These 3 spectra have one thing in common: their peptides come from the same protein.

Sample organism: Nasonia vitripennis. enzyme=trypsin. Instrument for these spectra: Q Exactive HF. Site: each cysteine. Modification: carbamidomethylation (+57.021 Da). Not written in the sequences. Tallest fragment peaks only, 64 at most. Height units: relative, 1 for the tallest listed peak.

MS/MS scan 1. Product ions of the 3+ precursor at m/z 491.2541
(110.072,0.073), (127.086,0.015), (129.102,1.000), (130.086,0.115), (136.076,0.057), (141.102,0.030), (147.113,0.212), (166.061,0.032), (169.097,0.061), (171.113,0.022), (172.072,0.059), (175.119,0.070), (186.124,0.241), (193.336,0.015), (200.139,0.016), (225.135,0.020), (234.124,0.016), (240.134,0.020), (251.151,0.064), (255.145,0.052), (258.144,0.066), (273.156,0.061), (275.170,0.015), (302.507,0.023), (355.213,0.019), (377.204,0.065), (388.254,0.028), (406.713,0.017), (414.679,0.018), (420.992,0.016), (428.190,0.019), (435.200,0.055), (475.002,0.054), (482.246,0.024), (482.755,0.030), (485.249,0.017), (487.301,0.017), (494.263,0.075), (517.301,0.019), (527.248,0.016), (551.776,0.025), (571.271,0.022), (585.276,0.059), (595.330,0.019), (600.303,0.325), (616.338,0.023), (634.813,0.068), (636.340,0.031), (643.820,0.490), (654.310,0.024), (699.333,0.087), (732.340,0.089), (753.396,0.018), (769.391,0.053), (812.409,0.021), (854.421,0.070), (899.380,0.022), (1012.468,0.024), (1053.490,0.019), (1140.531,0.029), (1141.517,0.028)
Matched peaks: 147.11: y_1 +K, 275.17: y_2 +Q, 388.25: y_3 +L, 517.30: y_4 +E, 494.26: y_8++, 551.78: y_9++ +D, 600.30: y_10++ +P, 643.82: y_11++ +S, 186.12: b_2 +GK, 273.16: b_3 +S, 129.10: y_1-H2O, 130.09: y_1-NH3, 258.14: y_2-NH3, 634.81: y_11-H2O++, 169.10: b_2-NH3, 255.15: b_3-H2O, 485.25: prec-H2O+++
Putative peptide: GKSPDQARDELQK
Probability: 0.99

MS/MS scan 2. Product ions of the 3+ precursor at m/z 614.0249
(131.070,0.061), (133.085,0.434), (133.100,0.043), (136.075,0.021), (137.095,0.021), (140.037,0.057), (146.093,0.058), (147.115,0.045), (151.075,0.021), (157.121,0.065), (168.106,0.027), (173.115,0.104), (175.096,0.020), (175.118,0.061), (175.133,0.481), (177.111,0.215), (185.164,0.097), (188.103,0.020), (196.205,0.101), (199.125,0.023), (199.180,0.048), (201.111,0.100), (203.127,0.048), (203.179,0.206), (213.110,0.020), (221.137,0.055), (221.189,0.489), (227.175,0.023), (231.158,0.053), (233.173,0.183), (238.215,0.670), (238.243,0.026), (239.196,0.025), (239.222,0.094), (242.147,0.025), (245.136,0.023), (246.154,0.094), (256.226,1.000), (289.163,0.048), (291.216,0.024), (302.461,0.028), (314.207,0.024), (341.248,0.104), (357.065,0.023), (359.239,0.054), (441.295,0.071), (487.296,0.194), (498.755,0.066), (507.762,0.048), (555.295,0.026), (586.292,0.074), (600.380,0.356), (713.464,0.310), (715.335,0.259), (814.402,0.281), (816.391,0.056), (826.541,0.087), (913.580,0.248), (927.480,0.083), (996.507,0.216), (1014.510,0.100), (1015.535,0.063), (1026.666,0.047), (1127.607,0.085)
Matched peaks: 175.12: y_1 +R, 246.15: y_2 +A, 359.24: y_3 +L, 487.30: y_4 +Q, 600.38: y_5 +L, 713.46: y_6 +L, 826.54: y_7 +L, 913.58: y_8 +S, 1026.67: y_9 +L, 586.29: b_5, 715.34: b_6 +E, 814.40: b_7 +V, 927.48: b_8 +L, 1014.51: b_9 +S, 507.76: b_9++, 1127.61: b_10 +L, 996.51: b_9-H2O, 498.76: b_9-H2O++, 555.30: b_10-H2O++, 314.21: internal-LSL
Putative peptide: NRVTDEVLSLLLQLAR
Probability: 0.99

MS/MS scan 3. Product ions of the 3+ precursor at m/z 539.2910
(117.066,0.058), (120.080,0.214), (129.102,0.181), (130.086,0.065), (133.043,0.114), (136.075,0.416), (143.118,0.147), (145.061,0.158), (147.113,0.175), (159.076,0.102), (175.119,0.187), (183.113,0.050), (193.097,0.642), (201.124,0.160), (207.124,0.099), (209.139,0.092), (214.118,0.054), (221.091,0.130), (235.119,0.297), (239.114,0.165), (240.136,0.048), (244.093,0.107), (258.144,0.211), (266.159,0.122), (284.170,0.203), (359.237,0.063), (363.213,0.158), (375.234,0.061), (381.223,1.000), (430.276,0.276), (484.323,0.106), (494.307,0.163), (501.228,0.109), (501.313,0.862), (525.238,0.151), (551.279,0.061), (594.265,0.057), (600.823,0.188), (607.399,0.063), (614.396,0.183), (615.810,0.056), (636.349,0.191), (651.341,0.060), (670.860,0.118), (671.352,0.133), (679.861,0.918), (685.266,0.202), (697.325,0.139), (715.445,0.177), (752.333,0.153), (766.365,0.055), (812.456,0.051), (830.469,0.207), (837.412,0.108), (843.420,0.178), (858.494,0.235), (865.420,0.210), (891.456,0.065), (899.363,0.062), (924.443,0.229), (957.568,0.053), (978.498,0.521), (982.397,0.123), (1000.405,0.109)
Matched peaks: 147.11: y_1 +K, 284.17: y_2 +H, 381.22: y_3 +P, 494.31: y_4 +L, 607.40: y_5 +L, 858.49: y_7 +NH, 957.57: y_8 +V, 600.82: y_10++ +DQ, 636.35: y_11++ +A, 679.86: y_12++ +S, 145.06: b_2 +SG, 258.14: b_3 +I, 129.10: y_1-H2O, 130.09: y_1-NH3, 266.16: y_2-H2O, 363.21: y_3-H2O, 670.86: y_12-H2O++, 671.35: y_12-NH3++, 240.14: b_3-H2O, 117.07: a_2
Putative peptide: SGISADQVNHLLPHK
Probability: 0.99
Likely interfering peptide: GYAFNHSADFETVR (3+), giving 175.12: y_1, 221.09: b_2, 375.23: y_3, 651.34: y_5, 837.41: y_7, 924.44: y_8

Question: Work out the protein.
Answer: Glucose-6-phosphate isomerase (100115189, A0A7M6UW58).

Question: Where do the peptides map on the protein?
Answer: NRVTDEVLSLLLQLAR (62-77), GKSPDQARDELQK (442-454), SGISADQVNHLLPHK (455-469).

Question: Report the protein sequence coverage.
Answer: They account for 44 of the protein's 557 residues (8%).